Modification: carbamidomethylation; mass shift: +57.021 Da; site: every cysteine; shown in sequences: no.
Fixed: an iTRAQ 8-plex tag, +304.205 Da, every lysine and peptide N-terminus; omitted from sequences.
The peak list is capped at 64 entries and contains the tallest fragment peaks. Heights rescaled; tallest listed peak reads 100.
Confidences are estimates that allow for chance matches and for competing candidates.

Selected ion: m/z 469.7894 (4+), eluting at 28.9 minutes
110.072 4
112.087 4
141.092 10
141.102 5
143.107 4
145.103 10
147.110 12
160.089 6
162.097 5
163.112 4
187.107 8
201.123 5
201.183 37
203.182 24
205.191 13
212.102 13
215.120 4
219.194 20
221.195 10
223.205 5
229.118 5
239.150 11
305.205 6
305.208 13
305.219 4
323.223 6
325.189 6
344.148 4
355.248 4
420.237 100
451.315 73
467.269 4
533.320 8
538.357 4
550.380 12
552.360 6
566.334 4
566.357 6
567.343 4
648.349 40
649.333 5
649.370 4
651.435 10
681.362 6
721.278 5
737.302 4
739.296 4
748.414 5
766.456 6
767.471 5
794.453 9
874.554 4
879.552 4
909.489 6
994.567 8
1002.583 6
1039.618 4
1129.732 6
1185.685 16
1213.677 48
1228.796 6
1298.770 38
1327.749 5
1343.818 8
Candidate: DIDVVRPNIVK
Chance of being right: 0.99
Chemical formula: C70[13C]14H146N22[15N]2O23 | Monoisotopic mass: 1875.1403 Da | Precursor mass error: -6.3 ppm | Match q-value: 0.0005 | Protein's organism: Mus musculus | Observed mass: 1875.128 Da | Stretches of unproven order: V5-R6, P7-N8
Identified fragments: 112.087 imm(R-NH3) | 201.123 int. ID-CO | 212.102 int. PN | 229.118 int. ID | 420.237 b1 | 451.315 y1 | 467.269 int. VRPN | 533.320 b2 | 550.380 y2 | 648.349 b3 | 874.554 y5 | 1002.583 b6 | 1129.732 y7 | 1185.685 a8 | 1213.677 b8 | 1228.796 y8 | 1343.818 y9

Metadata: The sample was taken from Mus musculus. Experimental condition: material: cultured fibroblast cells; time: 24 h treatment; medium: DMEM with 10% fetal bovine serum; mixed in run: normal NIH-3T3 and Ras-transformed NIH-3T3 cells treated with vehicle (DMSO), geldanamycin, PU-H71 or pochoxime A. Peptides were generated by digestion with trypsin. MS/MS acquired on TripleTOF 5600.